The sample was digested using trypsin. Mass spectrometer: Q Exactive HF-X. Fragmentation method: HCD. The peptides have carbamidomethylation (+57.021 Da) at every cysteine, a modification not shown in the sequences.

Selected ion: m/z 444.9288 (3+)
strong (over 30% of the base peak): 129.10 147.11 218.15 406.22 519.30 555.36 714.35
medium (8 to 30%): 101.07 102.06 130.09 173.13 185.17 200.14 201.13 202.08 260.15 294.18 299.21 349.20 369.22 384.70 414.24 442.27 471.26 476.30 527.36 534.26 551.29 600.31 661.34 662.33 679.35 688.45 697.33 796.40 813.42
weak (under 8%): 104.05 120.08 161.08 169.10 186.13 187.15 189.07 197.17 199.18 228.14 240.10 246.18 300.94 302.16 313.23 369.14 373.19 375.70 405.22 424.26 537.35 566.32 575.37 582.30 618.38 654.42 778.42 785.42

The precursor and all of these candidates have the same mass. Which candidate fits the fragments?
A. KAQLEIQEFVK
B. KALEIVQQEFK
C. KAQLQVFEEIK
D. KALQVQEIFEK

Answer: B
Count the b and y ions that match: 3 for A, 10 for B, 2 for C and 3 for D.

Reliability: confident, 99%
Fragment ions: 555.36 = b5, 129.10 = y1-H2O, 147.11 = y1, 662.33 = y5-NH3, 679.35 = y5, 442.27 = b4, 130.09 = y1-NH3, 294.18 = y2, 102.06 = Imm-E, 661.34 = y5-H2O, 551.29 = y4, 527.36 = a5, 534.26 = y4-NH3, 200.14 = b2, 101.07 = Imm-Q, 537.35 = b5-H2O, 424.26 = b4-H2O, 778.42 = y6, 120.08 = Imm-F, 405.22 = y3-H2O, 654.42 = b6, 313.23 = b3
Likely interfering peptide: KGLDGENVLGMAK (3+), giving 186.13 = b2, 218.15 = y2, 299.21 = b3, 349.20 = y3, 406.22 = y4, 414.24 = b4, 471.26 = b5, 519.30 = y5, 600.31 = b6, 618.38 = y6, 714.35 = b7, 813.42 = b8